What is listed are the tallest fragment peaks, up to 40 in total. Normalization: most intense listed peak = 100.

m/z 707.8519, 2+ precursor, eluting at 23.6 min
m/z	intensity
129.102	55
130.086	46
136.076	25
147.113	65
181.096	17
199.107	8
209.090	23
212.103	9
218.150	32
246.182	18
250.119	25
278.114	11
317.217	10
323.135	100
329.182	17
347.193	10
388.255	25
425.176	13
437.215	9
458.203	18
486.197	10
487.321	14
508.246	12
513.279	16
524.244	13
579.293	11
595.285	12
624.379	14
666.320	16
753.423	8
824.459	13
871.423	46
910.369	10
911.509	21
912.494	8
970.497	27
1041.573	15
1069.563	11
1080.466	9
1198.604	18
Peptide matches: {"EPNYSAEHVAAVK": "99%"}
Modified residues: none
Elemental formula: C62H95N17O21
Explained intensity: 62%
Bond coverage: 8 of 12
Source protein: Phospho-2-dehydro-3-deoxyheptonate aldolase (aroG, B4ESS9)
Residues: 238-250
Neutral mass: 1413.689 Da
Fragment ions: 129.102 [y1-H2O], 130.086 [y1-NH3], 136.076 [imm(Y)], 147.113 [y1], 199.107 [a2], 209.090 [b2-H2O], 212.103 [int(PN)], 246.182 [y2], 250.119 [int(NY-CO)], 278.114 [int(NY)], 317.217 [y3], 323.135 [b3-H2O], 388.255 [y4], 425.176 [int(SAEH)], 437.215 [int(AEHV)], 486.197 [b4-H2O], 487.321 [y5], 624.379 [y6], 753.423 [y7], 824.459 [y8], 910.369 [b8-H2O], 1080.466 [b10-H2O]

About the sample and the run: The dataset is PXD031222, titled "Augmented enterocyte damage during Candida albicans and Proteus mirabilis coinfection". Organisms in this study: Candida albicans and Proteus mirabilis HI4320. Conditions of this sample: strain: HI4320; medium: KBM cell culture medium; treatment: none (unconditioned medium); time: 5 h. Digestion was done with trypsin. For these measurements the instrument was Q Exactive HF.